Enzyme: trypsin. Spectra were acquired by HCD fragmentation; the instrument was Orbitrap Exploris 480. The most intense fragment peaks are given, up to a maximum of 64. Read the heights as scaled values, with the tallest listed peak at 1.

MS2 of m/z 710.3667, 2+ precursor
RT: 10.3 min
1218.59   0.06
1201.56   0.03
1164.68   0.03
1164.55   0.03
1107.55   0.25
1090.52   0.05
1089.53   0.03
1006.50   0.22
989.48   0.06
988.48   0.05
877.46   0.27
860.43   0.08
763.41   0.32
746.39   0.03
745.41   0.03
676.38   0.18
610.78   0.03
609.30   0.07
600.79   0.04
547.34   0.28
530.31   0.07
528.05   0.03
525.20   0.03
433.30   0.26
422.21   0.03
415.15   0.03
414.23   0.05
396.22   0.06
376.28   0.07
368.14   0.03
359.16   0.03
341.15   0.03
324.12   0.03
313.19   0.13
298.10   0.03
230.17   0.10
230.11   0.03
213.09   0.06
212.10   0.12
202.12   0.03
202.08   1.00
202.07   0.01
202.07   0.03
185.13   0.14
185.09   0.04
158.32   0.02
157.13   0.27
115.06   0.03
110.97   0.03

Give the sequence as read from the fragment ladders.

The precursor, m/z 710.3667 with charge state 2+, has neutral mass 1418.719 Da.

Stepping through the y ions from the C-terminus, beginning from water plus a proton (19.018):
y1 376.28: +357.26 = K(+229.16)
y2 433.30: +57.02 = G
y3 547.34: +114.04 = N
y4 676.38: +129.04 = E
y5 763.41: +87.03 = S
y6 877.46: +114.05 = N
y7 1006.50: +129.04 = E
y8 1107.55: +101.05 = T
What remains between the final y ion and the whole peptide (MH+)? 312.18 = a gap, left open

From a start of one proton (1.007), the b ions read from the N-terminal end:
b2 185.13: +184.12 = a gap consistent with A + L/I
b3 313.19: +128.06 = Q
b4 414.23: +101.04 = T

These singly charged ions give only part of the sequence: <184.12>QTENSENGK[TMT6plex].

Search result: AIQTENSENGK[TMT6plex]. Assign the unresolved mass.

- AI: calculated 184.121, observed 184.12
Peptide mass: 1418.720 Da (calculated).

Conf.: firm, 99%
Annotation: a2 (157.13), b2 (185.13), int(QT-CO) (202.12), int(QT-H2O) (212.10), int(QT) (230.11), cleaved tag (230.17), b3 (313.19), int(QTE-H2O) (341.15), int(QTE) (359.16), y1 (376.28), b4-H2O (396.22), b4 (414.23), y2 (433.30), y3-NH3 (530.31), y3 (547.34), y9-H2O(2+) (609.30), y4 (676.38), y5-H2O (745.41), y5-NH3 (746.39), y5 (763.41), y6-NH3 (860.43), y6 (877.46), y7-H2O (988.48), y7-NH3 (989.48), y7 (1006.50), y8-H2O (1089.53), y8-NH3 (1090.52), y8 (1107.55), y9-NH3 (1218.59)